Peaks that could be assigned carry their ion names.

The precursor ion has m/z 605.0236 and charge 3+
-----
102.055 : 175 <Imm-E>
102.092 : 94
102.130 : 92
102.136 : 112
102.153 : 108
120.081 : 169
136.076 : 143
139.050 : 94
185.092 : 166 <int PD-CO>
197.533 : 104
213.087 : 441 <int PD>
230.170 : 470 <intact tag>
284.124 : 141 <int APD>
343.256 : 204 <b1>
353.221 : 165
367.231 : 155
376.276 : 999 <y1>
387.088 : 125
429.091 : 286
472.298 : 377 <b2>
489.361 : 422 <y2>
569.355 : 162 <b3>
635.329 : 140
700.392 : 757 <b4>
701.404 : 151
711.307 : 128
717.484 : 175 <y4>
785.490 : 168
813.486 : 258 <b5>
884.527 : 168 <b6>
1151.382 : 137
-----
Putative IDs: {"(+229.16)-LEPMIAPDLDLK(+229.16)": "99%"}
Formula: C77[13C]8H143N15[15N]2O23S | Precursor error: +0.9 ppm | Intensity explained: 67% | Cleavages seen: 9 of 11 | Organism: Rattus norvegicus | Neutral mass: 1812.049 Da | Residues the ladder does not order: P7-D8, L9-D10

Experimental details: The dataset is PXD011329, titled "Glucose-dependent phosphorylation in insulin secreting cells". The biological source of the sample is Rattus norvegicus. Sample conditions: strain: INS-1E; material: cell lysate; medium: Krebs-Ringer bicarbonate HEPES buffer; multiplexed conditions: high glucose 16.7 mM and low glucose 2.5 mM at 5, 30 and 60 min. The proteins had been digested by trypsin. Instrument: LTQ Orbitrap Elite.